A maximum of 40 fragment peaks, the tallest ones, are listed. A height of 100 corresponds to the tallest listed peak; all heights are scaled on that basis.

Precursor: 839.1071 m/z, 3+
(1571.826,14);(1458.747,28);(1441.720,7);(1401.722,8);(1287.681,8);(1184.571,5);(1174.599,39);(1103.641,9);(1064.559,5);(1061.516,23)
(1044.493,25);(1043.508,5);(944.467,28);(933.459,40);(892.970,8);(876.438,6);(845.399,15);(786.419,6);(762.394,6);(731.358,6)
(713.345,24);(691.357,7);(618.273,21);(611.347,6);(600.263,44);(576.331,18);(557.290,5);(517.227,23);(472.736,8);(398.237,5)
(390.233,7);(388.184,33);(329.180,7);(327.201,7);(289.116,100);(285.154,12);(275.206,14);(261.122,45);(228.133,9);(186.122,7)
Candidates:
#1 (+26)-FDVETINVLGNIIQGNADSVDKK, probability 0.90
Modified residues: an acetaldehyde adduct on the N-terminus
Calculated monoisotopic mass: 2514.2966 Da
Precursor mass error: +1.1 ppm
Matched intensity: 94%
Backbone bonds with an ion: 19 of 22
Protein's organism: Drosophila melanogaster
Peak labels: 289.116 = b2, 261.122 = a2, 600.263 = b5-H2O, 933.459 = y9, 1174.599 = y11, 388.184 = b3, 944.467 = b8, 1458.747 = y14, 1044.493 = y10-NH3, 713.345 = b6-H2O, 1061.516 = y10, 517.227 = b4, 618.273 = b5, 576.331 = y5, 845.399 = b7, 275.206 = y2, 1571.826 = y15, 285.154 = internal LGN, 228.133 = internal IN, 1287.681 = y12, 892.970 = y17^2, 1401.722 = y13, 327.201 = internal INV, 329.180 = internal TIN, 390.233 = y3, 1441.720 = y14-NH3, 691.357 = y6, 762.394 = y7, 786.419 = y15^2, 876.438 = y8, 731.358 = b6, 1064.559 = y20^2, 398.237 = internal LGNI, 1043.508 = y10-H2O

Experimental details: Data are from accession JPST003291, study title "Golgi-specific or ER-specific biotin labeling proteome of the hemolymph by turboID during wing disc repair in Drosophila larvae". Sample source (organism): Drosophila melanogaster. The study asks which fat body-derived humoral proteins, secreted through the Golgi, support wing imaginal disc repair in Drosophila larvae. Golgi-targeted (Mgat2-V5-TurboID), ER-targeted (BirA*G3-ER) or cytosolic (V5-TurboID) biotin ligases were expressed in the fat body. Biotinylated hemolymph proteins were profiled at 0 h and 6 h after genetic wing disc ablation, or without ablation, in three biological replicates. The sample: material: larval hemolymph; genotype: fat body Mgat2-V5-TurboID (Golgi-targeted); treatment: wing disc ablation. Cleaved with trypsin. Instrument used: Q Exactive. Fragmentation used: HCD.